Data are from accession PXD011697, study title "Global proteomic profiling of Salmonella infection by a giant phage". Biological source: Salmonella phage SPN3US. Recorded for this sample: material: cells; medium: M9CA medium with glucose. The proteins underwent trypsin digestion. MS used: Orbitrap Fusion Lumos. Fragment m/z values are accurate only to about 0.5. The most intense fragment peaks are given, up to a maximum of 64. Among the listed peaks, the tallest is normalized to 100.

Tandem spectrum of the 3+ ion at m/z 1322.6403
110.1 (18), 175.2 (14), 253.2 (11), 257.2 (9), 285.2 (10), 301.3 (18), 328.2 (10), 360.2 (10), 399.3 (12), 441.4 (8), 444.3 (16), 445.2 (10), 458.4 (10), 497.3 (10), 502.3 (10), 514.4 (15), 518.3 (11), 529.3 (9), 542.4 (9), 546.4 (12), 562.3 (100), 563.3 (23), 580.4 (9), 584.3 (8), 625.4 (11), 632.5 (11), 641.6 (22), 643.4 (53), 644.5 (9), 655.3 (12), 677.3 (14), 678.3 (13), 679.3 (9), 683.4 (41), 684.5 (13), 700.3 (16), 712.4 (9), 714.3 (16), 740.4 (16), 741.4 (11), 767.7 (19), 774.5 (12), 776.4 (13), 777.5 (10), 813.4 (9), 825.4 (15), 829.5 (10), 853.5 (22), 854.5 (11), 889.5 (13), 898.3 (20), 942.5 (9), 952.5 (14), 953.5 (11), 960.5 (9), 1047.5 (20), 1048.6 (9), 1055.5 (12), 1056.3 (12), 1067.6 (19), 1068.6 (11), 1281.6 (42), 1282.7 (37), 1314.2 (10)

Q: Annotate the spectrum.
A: 175.2 is y1 | 562.3 is y5 | 677.3 is y6 | 776.4 is y7 | 889.5 is y8 | 960.5 is y9 | 1047.5 is y10 | 1281.6 is y12 | 641.6 is y12^2+ | 1055.5 is y19^2+ | 328.2 is b4 | 399.3 is b5 | 546.4 is b6 | 683.4 is b7 | 740.4 is b8 | 853.5 is b9 | 952.5 is b10 | 1067.6 is b11 | 774.5 is b15^2+ | 942.5 is y9-H2O | 518.3 is a6 | 655.3 is a7 | 253.2 is y4^2+ or b3-H2O | 110.1 is imm H | 563.3 is y5 13C | 684.5 is b7 13C | 854.5 is b9 13C | 1048.6 is y10 13C | 1068.6 is b11 13C | 1282.7 is y12 13C

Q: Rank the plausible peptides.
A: AAQGAFHGIVDYTESPLVSIDFNHDPHSAIVDGTQTR
Confidence: high

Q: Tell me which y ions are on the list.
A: y1, y5, y6, y7, y8, y9, y10, y12 and y19.